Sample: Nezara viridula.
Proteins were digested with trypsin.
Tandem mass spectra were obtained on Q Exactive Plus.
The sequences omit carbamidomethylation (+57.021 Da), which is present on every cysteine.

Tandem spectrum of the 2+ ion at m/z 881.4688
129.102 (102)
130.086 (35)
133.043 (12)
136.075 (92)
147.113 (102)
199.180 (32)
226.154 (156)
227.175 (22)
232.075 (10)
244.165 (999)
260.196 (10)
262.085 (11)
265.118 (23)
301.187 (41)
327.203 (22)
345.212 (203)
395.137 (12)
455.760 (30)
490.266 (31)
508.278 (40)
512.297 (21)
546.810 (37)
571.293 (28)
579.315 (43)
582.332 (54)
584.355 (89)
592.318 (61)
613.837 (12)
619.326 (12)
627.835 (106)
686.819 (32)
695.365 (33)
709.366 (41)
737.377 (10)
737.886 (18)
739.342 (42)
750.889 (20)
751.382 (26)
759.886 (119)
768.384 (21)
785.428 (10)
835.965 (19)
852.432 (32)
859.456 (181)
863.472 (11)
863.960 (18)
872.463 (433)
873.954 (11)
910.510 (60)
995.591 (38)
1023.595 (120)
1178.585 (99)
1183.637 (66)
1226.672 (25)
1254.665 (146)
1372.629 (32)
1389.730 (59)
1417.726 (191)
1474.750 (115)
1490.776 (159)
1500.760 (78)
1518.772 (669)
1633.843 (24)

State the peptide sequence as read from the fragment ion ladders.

The 2+ precursor ion, m/z 881.4688, has neutral mass 1760.923 Da.

Starting from water plus a proton (19.018), the y series reads from the C-terminus:
y1 147.113: +128.095 = K
y2 244.165: +97.052 = P
y3 345.212: +101.047 = T
y4 508.278: +163.066 = Y
y5 579.315: +71.037 = A
y6 739.342: +160.027 = C(+57.02)
y7 852.432: +113.090 = L/I
y ion 1178.585: +326.153 = a gap, not read here
Last y -> MH+ (whole peptide): 583.35 = a gap, not read here

b ladder (N-terminus first), start = proton (1.007):
b2 227.175: +226.168 = a mass that would fit L/I + L/I
b ion 584.355: +357.180 = a gap, not read here
b ion 910.510: +326.155 = a gap, not read here
b ion 1023.595: +113.085 = L/I
b ion 1183.637: +160.042 = C(+57.02)
b ion 1254.665: +71.028 = A
b ion 1417.726: +163.061 = Y
b ion 1518.772: +101.046 = T
Last b ion to whole peptide (MH+, less water): 225.15 = a gap consistent with K + P

The steps fix <226.168><357.180><326.155>LCAYTPK, where a mass stands for residues that they leave open. I and L are not distinguished.

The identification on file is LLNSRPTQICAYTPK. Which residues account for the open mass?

- LL: calculated 226.168, observed 226.168
- NSR: calculated 357.176, observed 357.180
- PTQ: calculated 326.159, observed 326.155
Its calculated mass is 1760.924 Da, and the precursor gives 1760.923.

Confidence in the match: very high, 99%
Fragment matches: 244.165: y2, 1518.772: b13, 872.463: precursor-18^2, 345.212: y3, 1417.726: b12, 1490.776: a13, 226.154: y2-18, 1254.665: b11, 1023.595: b9, 759.886: b13^2, 627.835: b11^2, 129.102: y1-18, 147.113: y1, 1178.585: y10, 136.075: immonium Y, 584.355: b5, 1500.760: b13-18, 1183.637: b10, 592.318: b10^2, 910.510: b8, 1389.730: a12, 579.315: y5, 739.342: y6, 709.366: b12^2, 508.278: y4, 130.086: y1-17, 199.180: a2, 852.432: y7, 490.266: y4-18, 455.760: b8^2, 751.382: b13-17^2, 1226.672: a11, 265.118: internal YT, 327.203: y3-18, 227.175: b2, 512.297: b9^2, 768.384: y13^2, 750.889: b13-18^2, 133.043: immonium C(cam), 619.326: b11-17^2, 395.137: internal CAY, 232.075: internal CA